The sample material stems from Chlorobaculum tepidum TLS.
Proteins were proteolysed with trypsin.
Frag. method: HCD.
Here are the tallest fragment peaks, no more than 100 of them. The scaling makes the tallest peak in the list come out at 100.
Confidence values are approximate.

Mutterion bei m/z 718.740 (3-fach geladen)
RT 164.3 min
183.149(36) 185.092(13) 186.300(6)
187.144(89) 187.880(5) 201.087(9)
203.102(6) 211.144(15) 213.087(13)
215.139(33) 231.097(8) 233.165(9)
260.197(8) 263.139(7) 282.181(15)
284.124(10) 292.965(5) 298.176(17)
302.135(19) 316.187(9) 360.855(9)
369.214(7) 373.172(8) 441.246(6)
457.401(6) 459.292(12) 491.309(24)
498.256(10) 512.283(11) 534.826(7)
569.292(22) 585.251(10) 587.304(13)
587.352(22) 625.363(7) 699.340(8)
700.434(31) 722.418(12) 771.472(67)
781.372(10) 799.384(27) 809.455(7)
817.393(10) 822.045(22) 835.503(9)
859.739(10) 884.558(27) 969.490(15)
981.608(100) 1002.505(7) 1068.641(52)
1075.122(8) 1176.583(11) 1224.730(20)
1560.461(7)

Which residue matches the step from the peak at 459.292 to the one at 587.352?
With a residue mass of 128.059, glutamine (Q) matches the gap of 128.060.

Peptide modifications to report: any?
The answer is no.

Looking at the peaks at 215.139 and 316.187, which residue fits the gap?
The match is threonine (T): gap 101.048, residue mass 101.048.

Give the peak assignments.
m/z 260.197: y2
m/z 459.292: y4
m/z 587.352: y5
m/z 700.434: y6
m/z 771.472: y7
m/z 884.558: y8
m/z 981.608: y9
m/z 491.309: y9++
m/z 1068.641: y10
m/z 534.826: y10++
m/z 1224.730: y12
m/z 215.139: b2
m/z 316.187: b3
m/z 587.304: b6
m/z 817.393: b8
m/z 298.176: b3-H2O
m/z 498.256: b5-H2O
m/z 569.292: b6-H2O
m/z 799.384: b8-H2O
m/z 969.490: b10-H2O
m/z 187.144: a2
m/z 183.149: internal PL-CO
m/z 185.092: internal SP
m/z 201.087: internal EA
m/z 203.102: internal TE-CO
m/z 211.144: internal PL
m/z 213.087: internal TE-H2O
m/z 231.097: internal TE
m/z 282.181: internal PLA
m/z 284.124: internal TEA-H2O
m/z 302.135: internal TEA
m/z 369.214: internal SPLA
m/z 373.172: internal TEAA
m/z 441.246: internal ALQQ

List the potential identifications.
TLTEAAETIGVSPLALQQALK
Confidence: 99%

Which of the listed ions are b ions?
b2, b3, b6 and b8.

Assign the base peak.
m/z 981.608 is y9: the last 9 residues (PLALQQALK), charge 1+.